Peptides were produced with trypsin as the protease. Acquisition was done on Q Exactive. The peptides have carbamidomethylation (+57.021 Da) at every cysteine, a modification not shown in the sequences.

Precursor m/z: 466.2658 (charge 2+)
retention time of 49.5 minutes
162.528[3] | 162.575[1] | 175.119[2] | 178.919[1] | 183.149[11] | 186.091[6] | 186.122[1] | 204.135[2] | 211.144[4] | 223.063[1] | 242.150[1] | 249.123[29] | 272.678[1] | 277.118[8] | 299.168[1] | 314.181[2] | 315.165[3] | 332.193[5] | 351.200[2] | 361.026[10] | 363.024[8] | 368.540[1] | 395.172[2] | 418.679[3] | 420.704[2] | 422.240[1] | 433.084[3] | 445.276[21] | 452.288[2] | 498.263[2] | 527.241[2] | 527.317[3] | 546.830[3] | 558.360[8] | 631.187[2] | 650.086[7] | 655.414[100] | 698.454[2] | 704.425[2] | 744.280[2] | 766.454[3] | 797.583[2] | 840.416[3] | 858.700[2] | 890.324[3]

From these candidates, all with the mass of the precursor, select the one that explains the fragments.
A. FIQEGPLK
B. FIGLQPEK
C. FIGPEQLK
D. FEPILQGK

Best fit: D

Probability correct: 0.99
Interpreted peaks: 183.149 is int. PI-CO | 186.122 is y2-H2O+ | 204.135 is y2+ | 211.144 is int. PI | 242.150 is int. LQ | 249.123 is a2+ | 277.118 is b2+ | 314.181 is y3-H2O+ | 315.165 is y3-NH3+ | 332.193 is y3+ | 445.276 is y4+ | 452.288 is int. PILQ | 558.360 is y5+ | 655.414 is y6+